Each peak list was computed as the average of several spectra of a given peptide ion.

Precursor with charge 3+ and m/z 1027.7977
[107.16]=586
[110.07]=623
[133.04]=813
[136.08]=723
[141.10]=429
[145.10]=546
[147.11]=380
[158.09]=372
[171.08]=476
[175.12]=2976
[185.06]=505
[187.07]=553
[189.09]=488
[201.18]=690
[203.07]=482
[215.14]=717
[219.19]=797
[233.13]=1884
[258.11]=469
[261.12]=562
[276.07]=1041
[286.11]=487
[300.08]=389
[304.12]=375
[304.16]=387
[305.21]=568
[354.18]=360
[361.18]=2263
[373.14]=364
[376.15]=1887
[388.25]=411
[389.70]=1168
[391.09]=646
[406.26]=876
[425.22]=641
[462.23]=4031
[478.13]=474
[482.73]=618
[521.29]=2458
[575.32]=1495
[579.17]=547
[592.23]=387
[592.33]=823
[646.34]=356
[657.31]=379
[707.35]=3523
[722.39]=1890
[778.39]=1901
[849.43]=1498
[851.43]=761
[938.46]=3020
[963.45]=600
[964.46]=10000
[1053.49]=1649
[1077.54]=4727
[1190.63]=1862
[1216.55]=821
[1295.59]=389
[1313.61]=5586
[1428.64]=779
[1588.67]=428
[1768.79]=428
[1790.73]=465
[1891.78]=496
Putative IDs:
1. [+304.2054]-TDADAADLITSDC[+57.0215]DPYDSEFITGER [high, 99%]
Modified residues: an iTRAQ 8-plex tag on the N-terminus and carbamidomethylation on C13; Elemental formula: C122[13C]7H197N32[15N]O52S; Theoretical neutral mass: 3080.3711 Da; Bonds covered: 23 of 24; Species: Escherichia coli
Fragment ions: immonium C(cam) = 133.04 | immonium Y = 136.08 | y1-NH3 = 158.09 | int(TS-H2O) = 171.08 | y1 = 175.12 | int(SD-H2O) = 185.06 | int(DA) = 187.07 | int(TS) = 189.09 | int(SD) = 203.07 | int(IT) = 215.14 | int(PY-CO) = 233.13 | int(ADA) = 258.11 | int(PY) = 261.12 | int(DC[+57.0215]) = 276.07 | int(TSD-H2O) = 286.11 | int(TSD) = 304.12 | y2 = 304.16 | whole tag = 305.21 | y3 = 361.18 | int(DADA) = 373.14 | int(DPY) = 376.15 | int(DC[+57.0215]D) = 391.09 | b1 = 406.26 | y4 = 462.23 | int(SDC[+57.0215]D) = 478.13 | b2 = 521.29 | y5 = 575.32 | int(PYDSE) = 592.23 | b3 = 592.33 | y11^2 = 657.31 | b4 = 707.35 | y6 = 722.39 | b5 = 778.39 | b6 = 849.43 | y7 = 851.43 | y8 = 938.46 | b7 = 964.46 | y9 = 1053.49 | b8 = 1077.54 | b9 = 1190.63 | y10 = 1216.55 | y11-H2O = 1295.59 | y11 = 1313.61 | y12 = 1428.64 | y13 = 1588.67 | b14 = 1768.79 | y15 = 1790.73 | y16 = 1891.78

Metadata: The analysed material came from Escherichia coli. Fragmented by HCD.